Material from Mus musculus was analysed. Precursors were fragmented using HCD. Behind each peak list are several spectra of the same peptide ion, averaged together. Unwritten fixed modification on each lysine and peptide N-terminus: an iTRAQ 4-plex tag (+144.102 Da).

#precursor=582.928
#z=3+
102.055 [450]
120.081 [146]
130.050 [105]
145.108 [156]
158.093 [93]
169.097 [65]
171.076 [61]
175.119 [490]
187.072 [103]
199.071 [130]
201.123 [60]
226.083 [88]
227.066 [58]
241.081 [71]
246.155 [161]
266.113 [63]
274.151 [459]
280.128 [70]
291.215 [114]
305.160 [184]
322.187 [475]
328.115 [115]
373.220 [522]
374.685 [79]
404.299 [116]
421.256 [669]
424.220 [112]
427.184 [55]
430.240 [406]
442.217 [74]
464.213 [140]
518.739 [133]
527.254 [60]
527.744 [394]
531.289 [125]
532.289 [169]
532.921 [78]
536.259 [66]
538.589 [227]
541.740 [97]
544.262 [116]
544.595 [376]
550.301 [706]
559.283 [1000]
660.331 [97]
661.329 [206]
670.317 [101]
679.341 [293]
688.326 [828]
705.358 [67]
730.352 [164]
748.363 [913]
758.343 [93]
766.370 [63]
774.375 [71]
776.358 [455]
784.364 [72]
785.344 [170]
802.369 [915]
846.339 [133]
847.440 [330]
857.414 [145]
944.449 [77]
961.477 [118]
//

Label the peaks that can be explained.
| m/z | ion |
|---|---|
| 102.055 | imm(E) |
| 120.081 | imm(F) |
| 145.108 | whole tag |
| 158.093 | y1-NH3 |
| 175.119 | y1 |
| 187.072 | internal GE |
| 246.155 | a1 |
| 274.151 | b1 |
| 305.160 | y2-NH3 |
| 322.187 | y2 |
| 373.220 | b2 |
| 374.685 | y6-H3PO4++ |
| 421.256 | y3 |
| 424.220 | y7-H3PO4++ |
| 430.240 | b3 |
| 531.289 | a4 |
| 532.289 | y4-H2O |
| 550.301 | y4 |
| 559.283 | b4 |
| 660.331 | a5 |
| 661.329 | y5-H2O |
| 670.317 | b5-H2O |
| 679.341 | y5 |
| 688.326 | b5 |
| 748.363 | y6-H3PO4 |
| 774.375 | a6 |
| 784.364 | b6-H2O |
| 785.344 | b6-NH3 |
| 802.369 | b6 |
| 846.339 | y6 |
| 961.477 | y8-H3PO4 |

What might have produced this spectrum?
  EVGEENVS[Phospho]EEVFR, 99%

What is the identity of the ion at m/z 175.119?
The ion y1 accounts for m/z 175.119: the last residue (R), charge 1+.

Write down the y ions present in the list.
y1, y2, y3, y4, y5 and y6.

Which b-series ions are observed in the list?
b1, b2, b3, b4, b5 and b6.